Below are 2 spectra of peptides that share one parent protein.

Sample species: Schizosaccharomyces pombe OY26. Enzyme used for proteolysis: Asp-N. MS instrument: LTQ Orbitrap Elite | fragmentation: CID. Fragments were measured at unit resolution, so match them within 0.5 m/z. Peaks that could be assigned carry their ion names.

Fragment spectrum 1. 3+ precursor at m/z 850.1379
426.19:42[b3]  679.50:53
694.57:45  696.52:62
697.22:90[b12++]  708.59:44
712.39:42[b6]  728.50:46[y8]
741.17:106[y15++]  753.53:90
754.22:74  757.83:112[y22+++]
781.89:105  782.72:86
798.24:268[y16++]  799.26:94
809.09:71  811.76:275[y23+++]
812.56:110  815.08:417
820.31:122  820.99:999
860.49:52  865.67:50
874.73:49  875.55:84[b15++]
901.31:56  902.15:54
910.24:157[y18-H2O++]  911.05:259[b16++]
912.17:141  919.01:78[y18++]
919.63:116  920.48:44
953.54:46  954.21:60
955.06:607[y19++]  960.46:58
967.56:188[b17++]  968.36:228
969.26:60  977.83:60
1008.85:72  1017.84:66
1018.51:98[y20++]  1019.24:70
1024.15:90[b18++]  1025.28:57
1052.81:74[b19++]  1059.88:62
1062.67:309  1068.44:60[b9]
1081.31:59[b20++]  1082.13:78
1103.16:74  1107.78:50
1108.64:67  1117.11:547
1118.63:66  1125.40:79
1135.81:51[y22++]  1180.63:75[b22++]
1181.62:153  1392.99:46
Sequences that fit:
1. DYFSKALENPARPFLAILGGAKVA: firm, 99%

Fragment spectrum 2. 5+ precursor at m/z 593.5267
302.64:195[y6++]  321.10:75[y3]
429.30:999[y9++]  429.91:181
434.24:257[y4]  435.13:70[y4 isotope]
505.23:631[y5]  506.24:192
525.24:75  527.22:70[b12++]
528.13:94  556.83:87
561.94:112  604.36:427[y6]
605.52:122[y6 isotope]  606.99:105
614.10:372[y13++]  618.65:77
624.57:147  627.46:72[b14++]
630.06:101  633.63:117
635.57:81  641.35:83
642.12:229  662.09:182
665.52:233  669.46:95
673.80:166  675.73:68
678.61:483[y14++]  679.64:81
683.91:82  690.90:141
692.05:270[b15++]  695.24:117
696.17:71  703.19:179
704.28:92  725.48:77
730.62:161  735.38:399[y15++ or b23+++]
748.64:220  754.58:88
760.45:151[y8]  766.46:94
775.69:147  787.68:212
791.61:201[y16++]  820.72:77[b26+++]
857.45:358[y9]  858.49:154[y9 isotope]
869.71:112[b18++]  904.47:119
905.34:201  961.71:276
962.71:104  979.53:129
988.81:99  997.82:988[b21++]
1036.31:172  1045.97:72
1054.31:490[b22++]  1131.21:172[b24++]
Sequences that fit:
1. DALSHVSTGGGASLELLEGKALPGVVALSSK: firm, 99%

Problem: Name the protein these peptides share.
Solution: Phosphoglycerate kinase (pgk1, O60101).

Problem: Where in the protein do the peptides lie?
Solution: DYFSKALENPARPFLAILGGAKVA (192-215), DALSHVSTGGGASLELLEGKALPGVVALSSK (384-414).

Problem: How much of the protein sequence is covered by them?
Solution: The sequence coverage is 55 of 414 residues, equal to 13%.